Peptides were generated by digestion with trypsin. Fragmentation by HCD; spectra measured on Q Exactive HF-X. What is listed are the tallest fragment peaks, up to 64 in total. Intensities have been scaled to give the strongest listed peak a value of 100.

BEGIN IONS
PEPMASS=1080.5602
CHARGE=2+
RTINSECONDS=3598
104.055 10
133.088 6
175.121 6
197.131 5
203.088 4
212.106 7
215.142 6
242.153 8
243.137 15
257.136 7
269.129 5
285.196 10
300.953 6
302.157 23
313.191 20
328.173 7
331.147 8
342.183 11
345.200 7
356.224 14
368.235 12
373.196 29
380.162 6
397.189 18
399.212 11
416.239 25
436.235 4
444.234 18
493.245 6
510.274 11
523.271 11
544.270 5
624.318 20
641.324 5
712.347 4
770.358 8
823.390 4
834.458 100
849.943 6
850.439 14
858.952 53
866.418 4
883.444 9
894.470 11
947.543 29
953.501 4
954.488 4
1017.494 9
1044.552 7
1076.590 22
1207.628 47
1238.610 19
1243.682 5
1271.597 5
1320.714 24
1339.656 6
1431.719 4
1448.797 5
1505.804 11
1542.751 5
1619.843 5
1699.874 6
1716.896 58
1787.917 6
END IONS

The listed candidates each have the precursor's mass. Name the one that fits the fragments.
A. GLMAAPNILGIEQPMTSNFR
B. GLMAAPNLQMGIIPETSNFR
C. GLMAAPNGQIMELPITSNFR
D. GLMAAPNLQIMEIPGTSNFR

C
b and y ions matched: 13 for A, 14 for B, 19 for C and 13 for D.

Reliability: fairly confident
Peak identities:
| m/z | ion |
|---|---|
| 104.06 | Imm-M |
| 175.12 | y1 |
| 197.13 | internal IT-18 |
| 203.09 | internal MA |
| 212.11 | internal PN |
| 215.14 | internal IT |
| 242.15 | internal QI |
| 243.14 | internal EL |
| 269.13 | internal PNG |
| 302.16 | b3 |
| 345.20 | a4 |
| 373.20 | b4 |
| 397.19 | internal PNGQ |
| 416.24 | a5 |
| 436.24 | y3 |
| 444.23 | b5 |
| 510.27 | internal PNGQI |
| 523.27 | y4 |
| 624.32 | y5 |
| 712.35 | b8 |
| 823.39 | b9-17 |
| 834.46 | y7 |
| 849.94 | y15-18^2 |
| 850.44 | y15-17^2 |
| 858.95 | y15^2 |
| 894.47 | y16^2 |
| 947.54 | y8 |
| 953.50 | b10 |
| 1076.59 | y9 |
| 1207.63 | y10 |
| 1320.71 | y11 |
| 1505.80 | y13 |
| 1619.84 | y14 |
| 1699.87 | y15-17 |
| 1716.90 | y15 |